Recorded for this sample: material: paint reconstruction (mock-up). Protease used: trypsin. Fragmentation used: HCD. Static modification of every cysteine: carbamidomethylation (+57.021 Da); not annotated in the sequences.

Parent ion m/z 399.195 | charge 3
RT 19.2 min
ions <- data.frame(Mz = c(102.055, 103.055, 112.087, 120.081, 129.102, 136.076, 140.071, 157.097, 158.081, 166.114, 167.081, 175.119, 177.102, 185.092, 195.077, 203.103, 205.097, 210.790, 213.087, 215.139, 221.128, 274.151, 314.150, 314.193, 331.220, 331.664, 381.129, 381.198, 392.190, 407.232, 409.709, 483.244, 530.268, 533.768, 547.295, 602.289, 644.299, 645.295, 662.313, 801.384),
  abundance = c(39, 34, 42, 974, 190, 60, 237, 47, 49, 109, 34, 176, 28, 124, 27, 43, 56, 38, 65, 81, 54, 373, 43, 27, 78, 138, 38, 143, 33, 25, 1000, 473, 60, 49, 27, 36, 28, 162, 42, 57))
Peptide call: ETFGVDSERR - 99%
Modified residues: none
Calculated mass: 1194.5629 Da
Matched intensity: 82%
Cleavages seen: 8 of 9
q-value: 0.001
Precursor neutral mass: 1194.563 Da
Matched peaks: 102.055 a1, 112.087 imm. R-NH3, 120.081 imm. F, 129.102 int. GV-CO, 157.097 int. GV, 166.114 y2++, 175.119 y1, 177.102 int. FG-CO, 203.103 a2, 205.097 int. FG, 213.087 b2-H2O, 274.151 y4++, 314.193 y2-NH3, 331.220 y2, 331.664 y5++, 381.198 y6++, 409.709 y7++, 483.244 y8++, 530.268 y4-NH3, 533.768 y9++, 547.295 y4, 645.295 y5-NH3, 801.384 y7-NH3